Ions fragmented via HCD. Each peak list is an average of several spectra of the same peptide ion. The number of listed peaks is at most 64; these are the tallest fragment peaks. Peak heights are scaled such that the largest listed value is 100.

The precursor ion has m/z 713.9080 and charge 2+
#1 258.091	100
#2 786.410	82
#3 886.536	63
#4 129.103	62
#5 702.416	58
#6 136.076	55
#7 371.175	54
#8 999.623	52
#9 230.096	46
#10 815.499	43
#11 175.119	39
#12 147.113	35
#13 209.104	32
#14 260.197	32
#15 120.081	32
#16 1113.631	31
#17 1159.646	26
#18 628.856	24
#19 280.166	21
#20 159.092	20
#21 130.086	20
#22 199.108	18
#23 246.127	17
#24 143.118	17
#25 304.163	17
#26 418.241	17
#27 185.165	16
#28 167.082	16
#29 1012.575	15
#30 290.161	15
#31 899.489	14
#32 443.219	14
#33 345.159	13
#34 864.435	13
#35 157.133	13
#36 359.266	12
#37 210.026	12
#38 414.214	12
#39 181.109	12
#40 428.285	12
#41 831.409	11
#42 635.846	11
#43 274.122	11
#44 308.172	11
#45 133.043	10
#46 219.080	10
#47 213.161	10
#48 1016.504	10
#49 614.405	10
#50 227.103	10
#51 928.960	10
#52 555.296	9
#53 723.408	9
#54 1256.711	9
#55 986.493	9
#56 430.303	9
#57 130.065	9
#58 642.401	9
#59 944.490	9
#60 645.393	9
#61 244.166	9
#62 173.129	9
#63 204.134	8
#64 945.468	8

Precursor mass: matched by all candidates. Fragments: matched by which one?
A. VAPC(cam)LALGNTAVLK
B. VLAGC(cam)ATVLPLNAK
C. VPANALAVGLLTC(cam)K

The answer is VAPC(cam)LALGNTAVLK, option A. The matched b and y ions number 12 for A, 3 for B and 2 for C.

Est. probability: 99%
Ions assigned:
m/z 129.103: y1-H2O
m/z 130.086: y1-NH3
m/z 133.043: immonium C(cam)
m/z 143.118: a2
m/z 147.113: y1
m/z 260.197: y2
m/z 345.159: internal C(cam)LA
m/z 359.266: y3
m/z 371.175: internal PC(cam)L
m/z 430.303: y4
m/z 555.296: internal PC(cam)LAL
m/z 628.856: y12^2
m/z 645.393: y6
m/z 702.416: y7
m/z 815.499: y8
m/z 886.536: y9
m/z 999.623: y10
m/z 1159.646: y11
m/z 1256.711: y12